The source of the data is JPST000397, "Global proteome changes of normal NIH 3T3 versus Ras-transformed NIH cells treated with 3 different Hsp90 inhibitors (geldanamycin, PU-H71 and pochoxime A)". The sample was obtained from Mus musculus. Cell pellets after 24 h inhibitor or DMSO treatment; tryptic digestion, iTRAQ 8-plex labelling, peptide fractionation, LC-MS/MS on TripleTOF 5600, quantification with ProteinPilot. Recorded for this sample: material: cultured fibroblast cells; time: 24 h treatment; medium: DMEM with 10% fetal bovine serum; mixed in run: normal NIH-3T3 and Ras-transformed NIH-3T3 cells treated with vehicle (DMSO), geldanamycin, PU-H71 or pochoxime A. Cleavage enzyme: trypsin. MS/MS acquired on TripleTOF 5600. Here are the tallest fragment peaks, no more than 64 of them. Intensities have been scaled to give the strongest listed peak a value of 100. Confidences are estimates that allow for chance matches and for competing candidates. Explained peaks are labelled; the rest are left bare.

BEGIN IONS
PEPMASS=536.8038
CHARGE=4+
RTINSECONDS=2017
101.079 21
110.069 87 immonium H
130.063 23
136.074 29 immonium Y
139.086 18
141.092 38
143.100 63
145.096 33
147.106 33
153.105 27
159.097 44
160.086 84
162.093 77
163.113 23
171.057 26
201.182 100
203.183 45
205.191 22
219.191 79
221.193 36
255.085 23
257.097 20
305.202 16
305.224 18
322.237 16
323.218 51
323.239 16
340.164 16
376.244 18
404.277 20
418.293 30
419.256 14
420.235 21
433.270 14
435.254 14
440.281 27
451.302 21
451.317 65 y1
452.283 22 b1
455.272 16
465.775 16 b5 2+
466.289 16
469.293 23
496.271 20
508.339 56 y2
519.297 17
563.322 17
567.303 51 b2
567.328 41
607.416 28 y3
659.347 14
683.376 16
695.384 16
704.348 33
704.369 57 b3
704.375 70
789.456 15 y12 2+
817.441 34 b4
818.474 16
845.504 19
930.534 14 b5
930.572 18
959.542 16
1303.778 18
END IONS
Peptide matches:
1. (itraq8)-FDHILYTGNTAVGK(itraq8) (99%)
Modifications: an iTRAQ 8-plex tag on the N-terminus and an iTRAQ 8-plex tag on K14; Elemental formula: C84[13C]14H154N24[15N]2O27; Monoisotopic mass: 2143.1887 Da; Precursor mass error: -1.2 ppm; Share of listed intensity explained: 24%; Bond coverage: 8 of 13; Order not fixed by the main ion series: Y6-A11